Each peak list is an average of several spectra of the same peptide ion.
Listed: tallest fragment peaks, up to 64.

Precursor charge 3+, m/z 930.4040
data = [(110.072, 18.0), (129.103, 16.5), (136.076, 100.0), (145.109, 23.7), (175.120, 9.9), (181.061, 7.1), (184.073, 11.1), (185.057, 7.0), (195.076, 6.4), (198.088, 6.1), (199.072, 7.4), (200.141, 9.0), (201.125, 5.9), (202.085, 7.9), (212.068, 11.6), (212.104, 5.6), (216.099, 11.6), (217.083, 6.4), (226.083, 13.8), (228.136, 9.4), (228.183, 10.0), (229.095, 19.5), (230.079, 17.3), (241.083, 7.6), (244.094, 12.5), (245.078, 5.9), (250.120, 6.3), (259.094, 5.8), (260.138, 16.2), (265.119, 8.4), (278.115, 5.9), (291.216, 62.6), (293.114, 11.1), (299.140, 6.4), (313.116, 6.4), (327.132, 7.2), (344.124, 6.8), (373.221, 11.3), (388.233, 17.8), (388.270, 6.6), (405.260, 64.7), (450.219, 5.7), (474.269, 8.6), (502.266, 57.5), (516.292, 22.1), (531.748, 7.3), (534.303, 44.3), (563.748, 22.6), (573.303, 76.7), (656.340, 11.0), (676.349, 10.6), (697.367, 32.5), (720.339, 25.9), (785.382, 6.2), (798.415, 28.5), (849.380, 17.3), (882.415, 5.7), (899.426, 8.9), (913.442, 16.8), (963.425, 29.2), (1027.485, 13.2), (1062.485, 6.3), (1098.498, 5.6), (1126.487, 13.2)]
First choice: (itraq4)-DLEAM(ox)ENYYEENTNDTYENK(itraq4) - 0.99
Molecular formula: C112[13C]6H173N27[15N]2O47S
Source protein: Multidrug resistance protein 1 (PF3D7_0523000, Q7K6A5)
Protein's organism: Plasmodium falciparum
Residues the ladder does not order: Y9-T13
Fragment assignments: 136.076 Y immonium, 573.303 b4, 405.260 y2, 291.216 y1, 502.266 b3, 534.303 y3, 697.367 y4, 963.425 b7, 798.415 y5, 720.339 b5, 145.109 tag ion, 516.292 y3-H2O, 388.233 y2-NH3, 230.079 int(ND), 849.380 b6, 913.442 y6, 260.138 b1, 226.083 int(EN-H2O), 1027.485 y7, 1126.487 b8, 244.094 int(EN), 216.099 int(NT), 373.221 b2, 293.114 int(YE), 656.340 b5-CH4SO, 899.426 b7-CH4SO, 474.269 a3, 265.119 int(TY), 202.085 int(ND-CO), 241.083 int(EE-H2O), 199.072 int(DT-H2O), 327.132 int(YY), 299.140 int(YY-CO), 217.083 int(DT), 1062.485 b8-CH4SO, 250.120 int(NY-CO), 785.382 b6-CH4SO, 198.088 int(NT-H2O), 278.115 int(NY), 259.094 int(EE), 1098.498 a8

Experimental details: The specimen is from Plasmodium falciparum. The technique used to fragment the peptides was HCD.